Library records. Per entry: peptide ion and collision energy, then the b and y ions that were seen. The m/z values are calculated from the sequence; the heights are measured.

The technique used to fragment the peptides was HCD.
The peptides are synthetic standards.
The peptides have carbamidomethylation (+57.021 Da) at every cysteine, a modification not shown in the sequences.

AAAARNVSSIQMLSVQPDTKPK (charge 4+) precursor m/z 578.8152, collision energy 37
685.388 [1000] y6, 244.166 [590] y2, 828.432 [440] b9,
686.369 [420] y12^2, 999.547 [360] y9, 147.113 [340] y1,
143.081 [330] b2, 473.308 [270] y4, 941.516 [210] b10,
654.368 [180] b7, 741.400 [180] b8, 555.300 [160] b6,
343.198 [140] y6^2, 1069.575 [140] b11, 1112.631 [140] y10,
535.291 [130] b11^2, 813.446 [130] y7, 912.515 [130] y8,
372.261 [120] y3, 407.227 [120] y7^2, 500.277 [100] y9^2,
214.119 [90] b3, 1243.672 [90] y11, 471.262 [70] b10^2,
1200.615 [70] b12, 441.257 [60] b5, 588.335 [60] y5

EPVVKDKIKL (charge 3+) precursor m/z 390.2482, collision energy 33
744.498 [1000] y6, 372.753 [970] y6^2, 616.403 [955] y5,
260.197 [866] y2, 422.287 [761] y7^2, 132.102 [731] y1,
519.321 [284] b9^2, 471.821 [269] y8^2, 501.376 [269] y4,
843.566 [209] y7, 373.281 [179] y3, 308.705 [104] y5^2,
227.103 [60] b2, 520.347 [60] y9^2, 251.192 [45] y4^2

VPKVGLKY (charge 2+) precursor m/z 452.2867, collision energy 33
402.753 [1000] y7^2, 804.498 [350] y7, 579.350 [280] y5,
707.445 [260] y6, 182.081 [230] y1, 310.176 [170] y2,
480.282 [150] y4, 325.223 [120] b3, 354.226 [90] y6^2,
197.128 [70] b2, 594.397 [70] b6, 424.292 [40] b4,
361.750 [20] b7^2, 423.260 [20] y3, 722.492 [20] b7

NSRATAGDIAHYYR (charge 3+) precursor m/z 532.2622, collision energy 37
773.354 [1000] b8, 501.246 [500] y3, 638.305 [460] y4,
319.656 [450] y4^2, 709.342 [370] y5, 175.119 [150] y1,
338.182 [130] y2, 957.475 [130] b10, 355.174 [120] y5^2,
886.438 [80] b9, 658.327 [60] b7, 387.180 [50] b8^2,
530.268 [50] b5, 358.183 [40] b3, 411.716 [40] y6^2,
822.426 [40] y6, 601.305 [30] b6, 202.082 [20] b2,
429.220 [20] b4, 497.741 [20] y8^2, 547.771 [20] b11^2,
994.474 [20] y8, 533.259 [10] y9^2, 583.783 [10] y10^2,
740.868 [10] y13^2, 937.453 [10] y7

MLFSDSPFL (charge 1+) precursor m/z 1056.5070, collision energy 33
245.132 [1000] b2, 376.223 [750] y3, 279.170 [350] y2,
392.200 [160] b3, 463.255 [120] y4, 681.291 [60] b6,
479.232 [50] b4, 594.259 [50] b5, 778.344 [20] b7,
812.383 [20] y7

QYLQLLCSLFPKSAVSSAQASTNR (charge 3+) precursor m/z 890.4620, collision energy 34
1403.724 [1000] y14, 921.438 [630] y9, 1178.576 [590] y12,
175.119 [420] y1, 405.213 [370] b3, 292.129 [350] b2,
1020.507 [320] y10, 702.365 [280] y14^2, 1091.544 [260] y11,
834.406 [250] y8, 1012.515 [240] y19^2, 548.279 [180] y5,
775.900 [180] y15^2, 676.337 [170] y6, 747.374 [150] y7,
955.973 [150] y18^2, 1189.628 [140] y22^2, 1306.671 [130] y13,
1550.792 [130] y15, 759.440 [120] b6, 653.839 [110] y13^2,
1133.086 [90] y21^2, 477.242 [80] y4, 1069.057 [80] y20^2

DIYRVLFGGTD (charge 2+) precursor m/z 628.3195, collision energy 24
760.435 [1000] b6, 907.504 [918] b7, 496.204 [671] y5,
235.092 [479] y2, 1021.547 [356] b9, 349.135 [274] y4,
964.525 [260] b8, 1027.521 [233] y9, 561.801 [205] b10^2,
229.118 [192] b2, 647.351 [192] b5, 548.283 [178] b4,
292.114 [151] y3, 134.045 [110] y1, 511.277 [96] b9^2,
609.288 [82] y6, 482.766 [68] b8^2, 864.457 [68] y8,
708.356 [55] y7, 1122.594 [55] b10, 514.264 [41] y9^2,
454.255 [27] b7^2, 392.182 [14] b3

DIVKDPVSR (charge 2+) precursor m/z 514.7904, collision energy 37
458.272 [1000] y4, 229.118 [230] b2, 573.299 [210] y5,
701.394 [190] y6, 800.462 [120] y7, 351.201 [70] y6^2,
175.119 [60] y1, 400.735 [40] y7^2, 571.309 [40] b5,
262.151 [20] y2, 328.187 [10] b3, 457.277 [10] y8^2

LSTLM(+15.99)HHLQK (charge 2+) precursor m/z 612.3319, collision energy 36
525.314 [1000] y4, 662.373 [932] y5, 147.113 [852] y1,
809.409 [625] y6, 201.123 [500] b2, 388.255 [455] y3,
275.171 [432] y2, 836.408 [398] b7, 555.790 [341] y9^2,
512.274 [318] y8^2, 302.171 [250] b3, 922.493 [250] y7,
1023.540 [205] y8, 1110.572 [182] y9, 405.208 [170] y6^2,
461.750 [170] y7^2, 949.492 [148] b8, 699.349 [125] b6,
418.708 [57] b7^2, 331.690 [45] y5^2, 539.279 [45] b9^2,
1077.551 [45] b9

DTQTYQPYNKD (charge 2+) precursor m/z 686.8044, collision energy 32
636.299 [1000] y5, 376.183 [230] y3, 262.140 [200] y2,
446.188 [180] b4, 1028.468 [180] y8, 217.082 [130] b2,
927.421 [130] y7, 345.140 [100] b3, 539.246 [60] y4,
764.357 [50] y6, 609.251 [30] b5, 620.286 [30] b10^2,
1156.527 [30] y9, 737.310 [20] b6

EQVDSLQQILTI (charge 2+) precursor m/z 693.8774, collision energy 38
233.150 [1000] y2, 258.108 [430] b2, 132.102 [300] y1,
672.320 [240] b6, 928.437 [240] b8, 800.378 [220] b7,
559.236 [180] b5, 357.177 [80] b3

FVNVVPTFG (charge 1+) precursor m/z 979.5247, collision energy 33
361.187 [1000] b3, 460.255 [650] b4, 421.208 [510] y4,
247.144 [190] b2, 223.108 [130] y2, 324.155 [90] y3,
559.324 [80] b5, 520.277 [70] y5

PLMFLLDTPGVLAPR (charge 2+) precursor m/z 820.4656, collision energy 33
211.144 [1000] b2, 1038.594 [810] y10, 810.483 [750] y8,
925.510 [730] y9, 709.436 [620] y7, 342.185 [600] b3,
489.253 [440] b4, 1151.678 [430] y11, 1298.747 [360] y12,
602.337 [230] b5, 1429.787 [190] y13, 272.172 [130] y2,
343.209 [90] y3, 456.293 [80] y4, 715.421 [60] b6,
830.448 [50] b7, 612.383 [40] y6, 175.119 [20] y1,
555.361 [20] y5, 931.496 [20] b8, 1542.871 [20] y14